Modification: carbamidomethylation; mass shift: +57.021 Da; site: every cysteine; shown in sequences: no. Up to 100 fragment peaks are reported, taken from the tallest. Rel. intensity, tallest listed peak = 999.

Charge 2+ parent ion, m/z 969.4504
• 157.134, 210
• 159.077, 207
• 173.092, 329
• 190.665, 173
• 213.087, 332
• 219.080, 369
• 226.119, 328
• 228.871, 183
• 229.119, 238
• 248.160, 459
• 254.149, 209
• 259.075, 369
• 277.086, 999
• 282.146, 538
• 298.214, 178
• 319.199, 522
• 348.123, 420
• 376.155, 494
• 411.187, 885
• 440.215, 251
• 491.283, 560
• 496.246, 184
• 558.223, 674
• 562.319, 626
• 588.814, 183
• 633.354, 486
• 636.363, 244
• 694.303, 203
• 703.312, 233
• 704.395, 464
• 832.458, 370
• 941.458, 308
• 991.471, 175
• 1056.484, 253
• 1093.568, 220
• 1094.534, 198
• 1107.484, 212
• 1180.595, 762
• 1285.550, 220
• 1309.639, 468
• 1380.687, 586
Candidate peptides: {"[Gln->pyro-Glu]-QAVEM[Oxidation]AESNFQAAATAATK": 0.99}
Share of listed intensity explained: 73%; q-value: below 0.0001
Identified fragments:
internal-EM[Oxidation]	277.086
b4+	411.187
y12+	1180.595
b5+	558.223
y6+	562.319
y14+	1380.687
y5+	491.283
b3+	282.146
y3+	319.199
internal-VEM[Oxidation]	376.155
y7+	633.354
y13+	1309.639
y8+	704.395
y2+	248.160
internal-EM[Oxidation]A	348.123
y9+	832.458
internal-EM[Oxidation]-H2O	259.075
internal-M[Oxidation]A	219.080
internal-AT	173.092
internal-VE	229.119
y11+	1093.568
a3+	254.149
b7-CH4SO+	694.303

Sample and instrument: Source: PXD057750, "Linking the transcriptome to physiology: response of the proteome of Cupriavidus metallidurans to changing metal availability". Organism of origin: Cupriavidus metallidurans CH34. Recorded for this sample: medium: Tris-buffered mineral salt medium with sodium gluconate. The digestion used trypsin. Tandem mass spectra were obtained on Orbitrap Exploris 480 by means of HCD fragmentation.